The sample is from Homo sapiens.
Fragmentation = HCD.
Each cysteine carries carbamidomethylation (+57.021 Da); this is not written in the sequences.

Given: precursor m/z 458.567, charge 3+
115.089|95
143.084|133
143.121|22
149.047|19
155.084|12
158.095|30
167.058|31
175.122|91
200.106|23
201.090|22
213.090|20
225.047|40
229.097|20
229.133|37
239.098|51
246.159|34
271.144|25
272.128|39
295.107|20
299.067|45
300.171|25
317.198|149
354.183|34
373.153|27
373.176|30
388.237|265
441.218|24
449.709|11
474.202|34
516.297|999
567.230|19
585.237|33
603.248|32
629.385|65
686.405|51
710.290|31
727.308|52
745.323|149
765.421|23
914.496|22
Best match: AAETSGGNGLGAAAAR
Estimated confidence: 99%
Formula: C54H92N20O22 | Monoisotopic mass: 1372.6695 Da | Share of listed intensity explained: 82% | Cleavages seen: 11 of 15 | Protein: Ubiquitin carboxyl-terminal hydrolase MINDY-2 (MINDY2, Q8NBR6) | Protein positions: 45-60 | Taxon: Homo sapiens | Neutral mass: 1372.679 Da | Order taken from the database: G6-N8, G11-A12
Fragment annotation:
* 115.09 = a2
* 143.08 = b2
* 158.10 = y1-NH3
* 175.12 = y1
* 200.11 = internal GAA
* 201.09 = internal AE
* 229.10 = internal GGN
* 229.13 = y2-NH3
* 246.16 = y2
* 271.14 = internal GAAA
* 272.13 = b3
* 300.17 = y3-NH3
* 317.20 = y3
* 373.18 = b4
* 388.24 = y4
* 516.30 = y6
* 629.39 = y7
* 686.41 = y8
* 727.31 = b9-H2O
* 745.32 = b9
* 914.50 = y11